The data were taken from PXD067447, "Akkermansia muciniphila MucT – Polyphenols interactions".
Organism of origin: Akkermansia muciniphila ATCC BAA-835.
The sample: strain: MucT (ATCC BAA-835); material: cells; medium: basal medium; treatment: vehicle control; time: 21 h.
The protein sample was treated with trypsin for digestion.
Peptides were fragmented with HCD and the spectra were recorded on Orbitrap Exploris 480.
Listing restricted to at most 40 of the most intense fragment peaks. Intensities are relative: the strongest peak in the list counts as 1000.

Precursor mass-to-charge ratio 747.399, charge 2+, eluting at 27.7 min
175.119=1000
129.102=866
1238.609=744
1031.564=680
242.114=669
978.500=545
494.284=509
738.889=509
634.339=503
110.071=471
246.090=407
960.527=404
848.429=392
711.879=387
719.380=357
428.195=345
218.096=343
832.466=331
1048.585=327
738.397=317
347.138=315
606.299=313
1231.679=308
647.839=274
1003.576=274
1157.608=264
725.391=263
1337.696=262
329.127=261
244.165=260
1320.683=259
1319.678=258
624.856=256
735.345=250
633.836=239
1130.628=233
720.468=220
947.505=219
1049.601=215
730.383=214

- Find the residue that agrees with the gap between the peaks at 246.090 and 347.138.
  Subtraction gives 101.048, which matches the residue mass of threonine (T) (101.048).

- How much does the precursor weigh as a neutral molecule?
  1492.783 Da, where the mass equals 2 times (m/z − 1.00728).

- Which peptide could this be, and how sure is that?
  AC[Propionamide]TVAQLIEYRR [0.90]

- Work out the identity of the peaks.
  * 175.119 = y1
* 494.284 = y3
* 1048.585 = y8
* 624.856 = y10++
* 711.879 = y11++
* 246.090 = b2
* 347.138 = b3
* 1319.678 = b11
* 606.299 = y4-NH3
* 719.380 = y5-NH3
* 832.466 = y6-NH3
* 960.527 = y7-NH3
* 1031.564 = y8-NH3
* 1130.628 = y9-NH3
* 1231.679 = y10-NH3
* 329.127 = b3-H2O
* 428.195 = b4-H2O
* 218.096 = a2
* 738.397 = precursor-H2O++
* 738.889 = precursor-NH3++
* 1320.683 = b11 13C

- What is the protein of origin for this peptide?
  Riboflavin biosynthesis protein RibBA (ribBA, B2UNE8), residues 193 to 204.